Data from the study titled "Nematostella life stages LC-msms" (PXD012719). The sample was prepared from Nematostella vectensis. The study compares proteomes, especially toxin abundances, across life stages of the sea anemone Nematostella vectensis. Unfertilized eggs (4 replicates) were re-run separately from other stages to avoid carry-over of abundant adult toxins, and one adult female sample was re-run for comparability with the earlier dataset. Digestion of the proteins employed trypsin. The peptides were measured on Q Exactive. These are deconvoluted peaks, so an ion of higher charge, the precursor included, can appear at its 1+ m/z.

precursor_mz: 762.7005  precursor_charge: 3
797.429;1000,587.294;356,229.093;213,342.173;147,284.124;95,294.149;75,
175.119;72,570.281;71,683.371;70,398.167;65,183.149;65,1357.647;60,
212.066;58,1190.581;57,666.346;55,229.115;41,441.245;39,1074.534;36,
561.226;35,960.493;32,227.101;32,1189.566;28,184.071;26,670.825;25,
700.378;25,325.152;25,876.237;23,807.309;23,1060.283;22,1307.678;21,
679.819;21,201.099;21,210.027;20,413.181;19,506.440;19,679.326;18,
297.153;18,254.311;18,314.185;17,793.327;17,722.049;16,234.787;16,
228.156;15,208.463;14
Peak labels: y1 175.119; a2 201.099; b2-NH3 212.066; b2 229.093; int DPA 284.124; y4++ 294.149; a3 314.185; b3-NH3 325.152; b3 342.173; int PADN 398.167; int PWE 413.181; b4 441.245; int PADNY 561.226; b5 570.281; y4 587.294; b6-NH3 666.346; y11-NH3++ 670.825; y11++ 679.326; b6 683.371; y5 700.378; y6 797.429; y7 960.493; y8 1074.534; y9 1189.566; y11 1357.647
ID: NNIVEIMDPADNYPLPWER, 0.99
Modifications: none
Theoretical neutral mass: 2285.0787 Da
Explained intensity: 85%
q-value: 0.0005
Neutral mass: 2285.080 Da
Order not shown by the fragments: M7-D8, P9-A10, P16-E18